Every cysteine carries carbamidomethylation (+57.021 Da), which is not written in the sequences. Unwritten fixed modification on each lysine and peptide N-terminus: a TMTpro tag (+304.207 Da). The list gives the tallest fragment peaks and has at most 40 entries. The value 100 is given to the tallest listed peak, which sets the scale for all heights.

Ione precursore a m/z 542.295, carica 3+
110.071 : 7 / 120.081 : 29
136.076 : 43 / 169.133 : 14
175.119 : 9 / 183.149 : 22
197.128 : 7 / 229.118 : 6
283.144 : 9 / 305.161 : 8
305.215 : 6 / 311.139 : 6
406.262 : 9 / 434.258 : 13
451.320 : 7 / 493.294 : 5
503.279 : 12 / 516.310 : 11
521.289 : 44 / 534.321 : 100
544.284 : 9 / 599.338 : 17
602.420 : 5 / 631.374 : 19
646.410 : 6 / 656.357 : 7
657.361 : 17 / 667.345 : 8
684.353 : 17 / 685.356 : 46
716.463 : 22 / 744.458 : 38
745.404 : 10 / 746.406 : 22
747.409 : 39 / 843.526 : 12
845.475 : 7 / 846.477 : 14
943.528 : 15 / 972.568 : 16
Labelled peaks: 521.289 b2 | 136.076 imm. Y | 120.081 imm. F | 684.353 b3 | 434.258 b1 | 503.279 b2-H2O | 745.404 y5 | 175.119 y1 | 544.284 y8-NH3 2+ | 406.262 a1 | 305.161 y2-NH3 | 656.357 a3 | 305.215 tag ion | 493.294 a2
Likeliest peptide: ESYPVFYLFR (99%)
Chemical formula: C74[13C]7H114N14[15N]2O19 | Backbone bonds with an ion: 5 of 9 | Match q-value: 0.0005 | Protein: Endoplasmic reticulum resident protein 29 (Erp29, P52555) | Residues: 113-122 | Taxon: Rattus norvegicus | Neutral mass: 1623.863 Da | Stretches of unproven order: P4-V5, F6-F9

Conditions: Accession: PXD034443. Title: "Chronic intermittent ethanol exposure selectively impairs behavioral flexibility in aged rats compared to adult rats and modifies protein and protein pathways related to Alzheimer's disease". The sample comes from Rattus norvegicus. Sample details: material: hippocampus; time: young adult (8 weeks old at start); tmt mix: ethanol gavage and water gavage rats; fraction: 15. Peptides were produced with trypsin as the protease. These spectra were measured on Q Exactive HF.